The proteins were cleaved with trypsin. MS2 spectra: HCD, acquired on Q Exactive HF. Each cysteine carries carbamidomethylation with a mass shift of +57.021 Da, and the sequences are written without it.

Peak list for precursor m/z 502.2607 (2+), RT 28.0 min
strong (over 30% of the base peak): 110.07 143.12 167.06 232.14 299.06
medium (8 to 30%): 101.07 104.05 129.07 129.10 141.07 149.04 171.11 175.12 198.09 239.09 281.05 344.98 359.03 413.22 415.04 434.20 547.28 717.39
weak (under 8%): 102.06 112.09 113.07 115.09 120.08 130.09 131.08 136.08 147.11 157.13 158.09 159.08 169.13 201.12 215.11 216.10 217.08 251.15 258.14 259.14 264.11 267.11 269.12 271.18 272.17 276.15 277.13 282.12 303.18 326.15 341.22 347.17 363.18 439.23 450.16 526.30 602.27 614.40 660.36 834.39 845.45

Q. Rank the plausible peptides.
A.
1) GTGAGIISN[Deamidated]GR, confident

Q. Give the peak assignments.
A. y1 (175.12), y2 (232.14), y3 (347.17), y4 (434.20), y5 (547.28), y6 (660.36), y7 (717.39), y9 (845.45), b2 (159.08), b3 (216.10), y1-NH3 (158.09), y2-NH3 (215.11), b2-H2O (141.07), b3-H2O (198.09), b4-H2O (269.12), b5-H2O (326.15), b6-H2O (439.23), a2 (131.08), imm R-NH3 (112.09)

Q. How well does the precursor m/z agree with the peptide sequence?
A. Calculation gives m/z 502.2620, hence an error of -2.6 ppm.

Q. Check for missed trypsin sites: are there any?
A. None present.

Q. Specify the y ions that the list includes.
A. y1, y2, y3, y4, y5, y6, y7 and y9.

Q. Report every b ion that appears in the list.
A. b2 and b3.